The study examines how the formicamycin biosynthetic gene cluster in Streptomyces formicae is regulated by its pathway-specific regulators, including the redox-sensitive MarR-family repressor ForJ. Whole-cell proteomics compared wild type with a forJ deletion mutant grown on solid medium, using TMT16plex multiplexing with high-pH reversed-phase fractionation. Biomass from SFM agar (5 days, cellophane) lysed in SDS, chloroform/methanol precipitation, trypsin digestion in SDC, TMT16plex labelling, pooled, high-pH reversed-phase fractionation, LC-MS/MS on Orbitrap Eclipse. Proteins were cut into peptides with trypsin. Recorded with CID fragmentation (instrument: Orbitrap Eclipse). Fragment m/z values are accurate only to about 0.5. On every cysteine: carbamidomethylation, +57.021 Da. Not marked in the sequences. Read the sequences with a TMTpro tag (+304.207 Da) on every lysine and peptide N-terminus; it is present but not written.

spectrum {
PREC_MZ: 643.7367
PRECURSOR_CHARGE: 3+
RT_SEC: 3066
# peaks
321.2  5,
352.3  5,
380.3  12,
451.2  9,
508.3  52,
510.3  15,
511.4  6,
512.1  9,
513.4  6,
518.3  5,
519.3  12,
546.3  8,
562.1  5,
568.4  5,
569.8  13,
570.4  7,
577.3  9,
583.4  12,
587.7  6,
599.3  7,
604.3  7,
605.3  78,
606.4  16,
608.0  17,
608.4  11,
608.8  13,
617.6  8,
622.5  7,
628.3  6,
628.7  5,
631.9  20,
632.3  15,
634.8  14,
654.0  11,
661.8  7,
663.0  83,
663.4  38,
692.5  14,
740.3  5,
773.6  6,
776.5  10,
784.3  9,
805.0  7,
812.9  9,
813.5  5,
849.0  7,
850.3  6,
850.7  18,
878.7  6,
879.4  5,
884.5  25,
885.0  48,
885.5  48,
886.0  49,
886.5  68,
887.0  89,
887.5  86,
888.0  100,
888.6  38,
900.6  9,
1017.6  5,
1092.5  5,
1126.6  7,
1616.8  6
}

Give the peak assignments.
y(1) +K at 451.2, y(2) +G at 508.3, y(3) +P at 605.3, y(4)++ +K at 519.3, y(5)++ +T at 569.8, y(5)+++ at 380.3, y(8)++ +TGS at 692.5, y(10)++ +AL at 784.3, b(3) +GAL at 546.3, b(8)++ at 663.0, b(8)-H2O++ at 654.0, a(3) at 518.3, y(3) M+1 at 606.4

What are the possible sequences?
1. GALTGSTKPGK (confidence 99%)

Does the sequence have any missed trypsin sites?
Missed sites: 0.